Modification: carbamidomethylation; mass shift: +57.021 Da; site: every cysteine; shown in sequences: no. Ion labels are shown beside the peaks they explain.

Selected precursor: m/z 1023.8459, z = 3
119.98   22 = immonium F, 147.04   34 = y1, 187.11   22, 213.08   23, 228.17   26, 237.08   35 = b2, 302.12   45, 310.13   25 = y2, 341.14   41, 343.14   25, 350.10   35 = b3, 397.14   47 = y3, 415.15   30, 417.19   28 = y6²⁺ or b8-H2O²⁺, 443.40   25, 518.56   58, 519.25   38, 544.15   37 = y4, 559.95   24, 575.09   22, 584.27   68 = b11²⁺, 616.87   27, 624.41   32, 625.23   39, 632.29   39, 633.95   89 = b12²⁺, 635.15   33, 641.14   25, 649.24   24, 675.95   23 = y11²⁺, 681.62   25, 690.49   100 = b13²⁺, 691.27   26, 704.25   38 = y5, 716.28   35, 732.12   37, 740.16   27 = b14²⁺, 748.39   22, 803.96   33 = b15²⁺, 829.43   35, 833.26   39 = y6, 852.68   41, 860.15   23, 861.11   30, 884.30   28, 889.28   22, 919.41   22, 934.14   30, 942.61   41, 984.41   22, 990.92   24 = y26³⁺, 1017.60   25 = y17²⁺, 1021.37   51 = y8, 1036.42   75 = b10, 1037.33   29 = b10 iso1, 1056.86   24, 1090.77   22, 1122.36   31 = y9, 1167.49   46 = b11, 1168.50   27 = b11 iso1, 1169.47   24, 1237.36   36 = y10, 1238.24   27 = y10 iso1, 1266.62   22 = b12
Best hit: VHIVSVESNAMVLVQLLDTSTECFSYK (confidence 99%)
Precursor error: -1.3 ppm
Bond coverage: 19 of 26
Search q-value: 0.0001
Species: Drosophila melanogaster

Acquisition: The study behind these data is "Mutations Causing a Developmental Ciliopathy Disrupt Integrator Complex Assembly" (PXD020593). Species listed for the study: Drosophila melanogaster and Homo sapiens. Sample conditions: strain: S2. Proteins were proteolysed with trypsin. Analysis was carried out on Orbitrap Fusion. Fragment masses are of low resolution, good to about 0.5 m/z.